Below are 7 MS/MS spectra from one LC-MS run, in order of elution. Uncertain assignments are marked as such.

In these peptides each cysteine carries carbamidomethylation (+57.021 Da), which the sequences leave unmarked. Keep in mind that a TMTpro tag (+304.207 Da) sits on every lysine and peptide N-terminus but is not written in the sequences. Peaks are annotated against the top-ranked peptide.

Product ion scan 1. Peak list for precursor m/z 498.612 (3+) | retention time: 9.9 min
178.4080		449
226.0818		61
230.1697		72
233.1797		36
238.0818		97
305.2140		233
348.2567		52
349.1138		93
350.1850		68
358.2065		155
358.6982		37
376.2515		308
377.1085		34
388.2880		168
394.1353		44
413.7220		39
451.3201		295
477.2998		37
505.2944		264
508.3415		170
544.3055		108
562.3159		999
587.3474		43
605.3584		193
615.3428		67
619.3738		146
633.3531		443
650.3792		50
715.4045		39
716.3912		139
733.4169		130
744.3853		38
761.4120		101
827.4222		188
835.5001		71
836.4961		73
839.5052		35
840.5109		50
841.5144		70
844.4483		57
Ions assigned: 451.3201 (y1+) | 508.3415 (y2+) | 733.4169 (y4+) | 376.2515 (b1+) | 505.2944 (b2+) | 562.3159 (b3+) | 633.3531 (b4+) | 761.4120 (b5+) | 619.3738 (y3-NH3+) | 715.4045 (y4-H2O+) | 716.3912 (y4-NH3+) | 358.6982 (y4-NH3++) | 844.4483 (y5-NH3+) | 544.3055 (b3-H2O+) | 615.3428 (b4-H2O+) | 744.3853 (b5-NH3+) | 348.2567 (a1+) | 477.2998 (a2+) | 605.3584 (a4+) | 226.0818 (internal QN(-17.03)) | 305.2140 (tag ion)
Call: AEGAQN(-17.03)QGK (low); or AEGAQNQ(-17.03)GK (very low)
Observed mass: 1492.814 Da

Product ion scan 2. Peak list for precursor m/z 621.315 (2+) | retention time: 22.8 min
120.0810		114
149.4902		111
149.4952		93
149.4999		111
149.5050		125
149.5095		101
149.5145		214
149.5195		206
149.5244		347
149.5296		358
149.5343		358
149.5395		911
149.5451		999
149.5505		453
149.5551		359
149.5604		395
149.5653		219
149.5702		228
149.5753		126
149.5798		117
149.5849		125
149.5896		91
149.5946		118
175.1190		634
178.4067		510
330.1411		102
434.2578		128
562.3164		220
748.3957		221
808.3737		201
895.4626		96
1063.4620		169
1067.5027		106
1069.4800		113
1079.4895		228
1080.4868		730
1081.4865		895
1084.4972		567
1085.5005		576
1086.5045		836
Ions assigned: 175.1190 (y1+) | 808.3737 (y6+) | 434.2578 (b1+) | 562.3164 (b2+) | 748.3957 (b3+) | 895.4626 (b4+) | 1067.5027 (b6+) | 330.1411 (y3-NH3+) | 120.0810 (imm F)
Call: EQWFGN(+0.98)R (medium)
Observed mass: 1240.615 Da

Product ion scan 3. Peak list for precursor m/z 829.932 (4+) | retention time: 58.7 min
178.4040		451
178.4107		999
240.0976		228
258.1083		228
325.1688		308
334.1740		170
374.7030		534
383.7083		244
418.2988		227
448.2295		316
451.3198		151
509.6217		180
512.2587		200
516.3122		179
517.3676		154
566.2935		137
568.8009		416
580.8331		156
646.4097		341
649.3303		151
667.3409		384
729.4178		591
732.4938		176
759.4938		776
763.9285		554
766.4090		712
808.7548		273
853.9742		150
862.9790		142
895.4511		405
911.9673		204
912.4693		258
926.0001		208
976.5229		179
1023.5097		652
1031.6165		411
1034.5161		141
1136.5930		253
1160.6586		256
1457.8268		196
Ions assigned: 1031.6165 (y6+) | 516.3122 (y6++) | 1160.6586 (y7+) | 580.8331 (y7++) | 1457.8268 (y10+) | 729.4178 (y10++) | 911.9673 (y13++) | 1034.5161 (y16++) | 566.2935 (b2+) | 667.3409 (b3+) | 766.4090 (b4+) | 895.4511 (b5+) | 1023.5097 (b6+) | 1136.5930 (b7+) | 763.9285 (y11-H3PO4++) | 862.9790 (y13-H3PO4++) | 649.3303 (b3-H2O+) | 240.0976 (internal EQ-H2O) | 258.1083 (internal EQ) | 912.4693 (y13++ isotope)
Call: NM(+15.99)TVEQLLTGSPTS(+79.97)PTVEPEKPTR (high)
Molecular formula: C127[13C]14H237N32[15N]4O50PS; Bonds covered: 11 of 23; Observed mass: 3315.699 Da

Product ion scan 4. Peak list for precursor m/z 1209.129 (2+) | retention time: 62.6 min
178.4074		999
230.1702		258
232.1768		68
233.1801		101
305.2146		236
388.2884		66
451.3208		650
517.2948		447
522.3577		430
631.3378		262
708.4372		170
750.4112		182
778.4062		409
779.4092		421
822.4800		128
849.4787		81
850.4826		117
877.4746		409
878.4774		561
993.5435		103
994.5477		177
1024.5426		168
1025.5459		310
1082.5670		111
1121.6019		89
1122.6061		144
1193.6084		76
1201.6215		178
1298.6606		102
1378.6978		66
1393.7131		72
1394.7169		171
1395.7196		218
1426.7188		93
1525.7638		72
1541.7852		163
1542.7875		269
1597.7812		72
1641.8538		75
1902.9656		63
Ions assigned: 451.3208 (y1+) | 522.3577 (y2+) | 708.4372 (y3+) | 822.4800 (y4+) | 993.5435 (y6+) | 1121.6019 (y8+) | 1393.7131 (y11+) | 517.2948 (b2+) | 631.3378 (b3+) | 778.4062 (b4+) | 877.4746 (b5+) | 1024.5426 (b6+) | 750.4112 (a4+) | 849.4787 (a5+) | 305.2146 (tag ion)
Call: PDNFVFGQSGAGNNWAK (high)
Molecular formula: C97[13C]14H163N25[15N]4O31; Bonds covered: 11 of 16; Observed mass: 2416.243 Da

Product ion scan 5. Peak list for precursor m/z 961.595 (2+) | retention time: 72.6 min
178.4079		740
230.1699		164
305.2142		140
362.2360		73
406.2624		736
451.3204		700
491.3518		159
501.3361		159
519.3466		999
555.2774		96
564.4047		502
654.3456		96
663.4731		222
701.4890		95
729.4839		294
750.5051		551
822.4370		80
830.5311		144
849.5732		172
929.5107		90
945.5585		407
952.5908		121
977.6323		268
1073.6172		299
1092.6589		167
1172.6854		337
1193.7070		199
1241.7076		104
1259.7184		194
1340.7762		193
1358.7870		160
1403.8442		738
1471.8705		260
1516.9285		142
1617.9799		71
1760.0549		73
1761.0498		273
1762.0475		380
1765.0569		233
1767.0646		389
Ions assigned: 451.3204 (y1+) | 564.4047 (y2+) | 663.4731 (y3+) | 750.5051 (y4+) | 849.5732 (y5+) | 977.6323 (y6+) | 1092.6589 (y7+) | 1193.7070 (y8+) | 1403.8442 (y10+) | 1516.9285 (y11+) | 406.2624 (b1+) | 519.3466 (b2+) | 729.4839 (b4+) | 830.5311 (b5+) | 945.5585 (b6+) | 1073.6172 (b7+) | 1172.6854 (b8+) | 1259.7184 (b9+) | 1358.7870 (b10+) | 1471.8705 (b11+) | 501.3361 (b2-H2O+) | 1241.7076 (b9-H2O+) | 1340.7762 (b10-H2O+) | 491.3518 (a2+) | 701.4890 (a4+) | 952.5908 (parent-H2O++) | 555.2774 (internal PLTDQ) | 654.3456 (internal PLTDQV) | 305.2142 (tag ion)
Call: TLPLTDQVSVIK (high)
Molecular formula: C75[13C]14H154N16[15N]4O25; Bonds covered: 10 of 11; Observed mass: 1921.175 Da

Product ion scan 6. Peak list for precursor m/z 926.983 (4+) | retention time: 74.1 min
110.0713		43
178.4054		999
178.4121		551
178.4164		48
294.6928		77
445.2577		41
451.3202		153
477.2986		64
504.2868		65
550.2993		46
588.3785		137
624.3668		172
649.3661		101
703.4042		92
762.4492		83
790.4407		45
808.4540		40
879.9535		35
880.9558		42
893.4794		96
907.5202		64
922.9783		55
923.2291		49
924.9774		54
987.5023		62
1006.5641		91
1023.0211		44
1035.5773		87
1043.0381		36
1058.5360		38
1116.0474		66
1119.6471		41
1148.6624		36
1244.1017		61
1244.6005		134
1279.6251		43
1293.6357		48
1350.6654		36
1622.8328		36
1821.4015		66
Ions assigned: 451.3202 (y1+) | 588.3785 (y2+) | 294.6928 (y2++) | 703.4042 (y3+) | 893.4794 (y4+) | 1006.5641 (y5+) | 1119.6471 (y6+) | 477.2986 (b2+) | 624.3668 (b3+) | 808.4540 (b5+) | 907.5202 (b6+) | 1035.5773 (b7+) | 1148.6624 (b8+) | 879.9535 (b13++) | 1244.1017 (b20++) | 1293.6357 (b21++) | 790.4407 (b5-H2O+) | 110.0713 (imm H) | 1244.6005 (b20++ isotope)
Call: TAFPSVQINTEEHVDAADQEVILW(+3.99)DHK (fairly high)
Molecular formula: C152[13C]14H256N38[15N]4O53; Bonds covered: 14 of 26; Observed mass: 3703.903 Da

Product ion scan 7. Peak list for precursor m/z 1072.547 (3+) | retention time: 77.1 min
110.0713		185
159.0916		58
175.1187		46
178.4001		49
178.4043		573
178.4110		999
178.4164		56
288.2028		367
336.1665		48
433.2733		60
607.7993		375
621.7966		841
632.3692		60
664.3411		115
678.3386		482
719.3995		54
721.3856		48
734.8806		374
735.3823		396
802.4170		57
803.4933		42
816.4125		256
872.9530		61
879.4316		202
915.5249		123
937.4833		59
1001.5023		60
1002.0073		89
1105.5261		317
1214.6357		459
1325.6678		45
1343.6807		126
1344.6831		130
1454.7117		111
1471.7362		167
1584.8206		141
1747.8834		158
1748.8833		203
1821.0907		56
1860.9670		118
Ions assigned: 175.1187 (y1+) | 288.2028 (y2+) | 915.5249 (y8+) | 1214.6357 (y11+) | 1343.6807 (y12+) | 1471.7362 (y13+) | 1584.8206 (y14+) | 1747.8834 (y15+) | 1860.9670 (y16+) | 433.2733 (b1+) | 632.3692 (b3+) | 719.3995 (b4+) | 879.4316 (b5+) | 1105.5261 (b7+) | 621.7966 (b8++) | 678.3386 (b9++) | 734.8806 (b10++) | 816.4125 (b11++) | 872.9530 (b12++) | 1001.5023 (b14++) | 1325.6678 (y12-H2O+) | 1454.7117 (y13-NH3+) | 110.0713 (imm H) | 735.3823 (b10++ isotope) | 1002.0073 (b14++ isotope) | 1344.6831 (y12+ isotope) | 1748.8833 (y15+ isotope)
Call: QAQSCPEHIIYIQEPSDVVNSLDLR (high)
Molecular formula: C133[13C]7H224N36[15N]2O46S; Bonds covered: 15 of 24; Observed mass: 3214.619 Da

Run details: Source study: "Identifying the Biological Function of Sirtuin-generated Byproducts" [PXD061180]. This one is from Homo sapiens. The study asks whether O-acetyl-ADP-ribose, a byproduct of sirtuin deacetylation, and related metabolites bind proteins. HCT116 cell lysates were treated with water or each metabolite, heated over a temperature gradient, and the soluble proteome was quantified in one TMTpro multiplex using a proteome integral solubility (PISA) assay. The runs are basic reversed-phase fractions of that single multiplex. Proteolytic enzyme: trypsin. Fragmentation was carried out by HCD, with Orbitrap Fusion Lumos as the instrument.